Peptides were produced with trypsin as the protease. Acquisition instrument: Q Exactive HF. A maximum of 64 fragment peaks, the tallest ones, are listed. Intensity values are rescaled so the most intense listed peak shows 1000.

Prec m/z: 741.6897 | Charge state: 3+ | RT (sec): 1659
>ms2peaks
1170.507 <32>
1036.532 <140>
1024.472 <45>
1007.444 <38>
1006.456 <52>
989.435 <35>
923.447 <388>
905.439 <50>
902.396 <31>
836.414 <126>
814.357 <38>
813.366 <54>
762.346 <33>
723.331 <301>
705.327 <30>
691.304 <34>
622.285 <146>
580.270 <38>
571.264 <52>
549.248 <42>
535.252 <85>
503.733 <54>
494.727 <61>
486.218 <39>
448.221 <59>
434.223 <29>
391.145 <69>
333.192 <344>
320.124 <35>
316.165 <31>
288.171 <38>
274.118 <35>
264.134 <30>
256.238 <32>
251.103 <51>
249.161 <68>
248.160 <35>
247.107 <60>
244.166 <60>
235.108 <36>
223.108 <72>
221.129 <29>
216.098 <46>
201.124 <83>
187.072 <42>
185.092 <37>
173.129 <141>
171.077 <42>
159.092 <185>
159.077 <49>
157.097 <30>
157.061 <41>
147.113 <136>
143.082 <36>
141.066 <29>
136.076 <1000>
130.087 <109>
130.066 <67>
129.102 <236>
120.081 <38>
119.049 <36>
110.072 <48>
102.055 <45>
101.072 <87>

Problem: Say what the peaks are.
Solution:
ion	m/z
y1 +K	147.113
y2 +W	333.192
y3 +D	448.221
y4 +S	535.252
y5 +S	622.285
y6 +T	723.331
y7 +L	836.414
y8 +S	923.447
y9 +L	1036.532
b2 +QS	216.098
b10	1024.472
y1-H2O	129.102
y1-NH3	130.087
y2-NH3	316.165
y6-H2O	705.327
y8-H2O	905.439
b5-H2O^2	264.134
b6-NH3	691.304
b7-NH3	762.346
b10-H2O	1006.456
b10-NH3	1007.444
b10-H2O^2	503.733
b11-NH3	1170.507
a1	101.072
AS-H2O internal	141.066
AA internal	143.082
AS internal	159.077
LS-CO internal	173.129
LS internal	201.124
SY-CO internal	223.108
YA internal	235.108
SY internal	251.103
TSSD internal	391.145
imm(Y)	136.076
imm(W)	159.092

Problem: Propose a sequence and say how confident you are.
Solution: QSNSKYAASSYLSLTSSDWK 0.99

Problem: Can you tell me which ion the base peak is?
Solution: The signal at m/z 136.076 is annotated imm(Y): the immonium ion of tyrosine.